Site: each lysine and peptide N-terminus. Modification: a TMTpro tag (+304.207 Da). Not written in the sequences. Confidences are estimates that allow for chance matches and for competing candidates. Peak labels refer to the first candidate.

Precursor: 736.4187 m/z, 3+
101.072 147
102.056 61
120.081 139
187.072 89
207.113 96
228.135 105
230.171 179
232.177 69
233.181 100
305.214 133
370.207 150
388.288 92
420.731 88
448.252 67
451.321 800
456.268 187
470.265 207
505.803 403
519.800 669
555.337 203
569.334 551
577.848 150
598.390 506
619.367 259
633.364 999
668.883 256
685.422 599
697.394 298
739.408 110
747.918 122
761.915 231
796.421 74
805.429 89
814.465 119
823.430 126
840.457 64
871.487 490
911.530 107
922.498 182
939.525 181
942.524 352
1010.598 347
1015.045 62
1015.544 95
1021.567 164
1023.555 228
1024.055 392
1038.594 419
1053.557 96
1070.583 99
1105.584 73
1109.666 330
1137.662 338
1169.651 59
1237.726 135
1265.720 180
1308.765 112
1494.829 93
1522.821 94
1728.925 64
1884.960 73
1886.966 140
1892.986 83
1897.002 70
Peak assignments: 451.321 [y1 +K] | 598.390 [y2 +F] | 685.422 [y3 +S] | 814.465 [y4 +E] | 871.487 [y5 +G] | 942.524 [y6 +A] | 1070.583 [y7 +Q] | 1169.651 [y8 +V] | 739.408 [b3 +YRD] | 370.207 [b3^2] | 840.457 [b4 +T] | 420.731 [b4^2] | 939.525 [b5 +V] | 470.265 [b5^2] | 1038.594 [b6 +V] | 519.800 [b6^2] | 1137.662 [b7 +V] | 569.334 [b7^2] | 1265.720 [b8 +Q] | 633.364 [b8^2] | 668.883 [b9^2 +A] | 697.394 [b10^2 +G] | 1522.821 [b11 +E] | 761.915 [b11^2] | 805.429 [b12^2 +S] | 1053.557 [y7-17] | 823.430 [b4-17] | 922.498 [b5-17] | 1021.567 [b6-17] | 796.421 [b12-18^2] | 911.530 [a5] | 1010.598 [a6] | 1109.666 [a7] | 1237.726 [a8] | 1494.829 [a11] | 187.072 [int. GE] | 228.135 [int. VQ] | 101.072 [immonium Q] | 102.056 [immonium E] | 120.081 [immonium F] | 305.214 [tag ion]
Best hit: YRDTVVVQAGESFK 99%
Chemical formula: C87[13C]14H161N21[15N]4O29; Share of listed intensity explained: 76%; Source protein: Titin (Ttn, A2ASS6); Protein's organism: Mus musculus; Precursor neutral mass: 2206.234 Da; Stretches of unproven order: Y1-D3

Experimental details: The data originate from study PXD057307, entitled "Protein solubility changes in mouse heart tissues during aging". The sample material stems from Mus musculus. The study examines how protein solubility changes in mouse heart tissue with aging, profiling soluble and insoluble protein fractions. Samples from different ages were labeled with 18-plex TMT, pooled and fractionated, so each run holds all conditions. Conditions of this sample: material: heart tissue; fraction: 40. Proteins were cut into peptides with trypsin. Peptides were fragmented with HCD and the spectra were recorded on Q Exactive HF.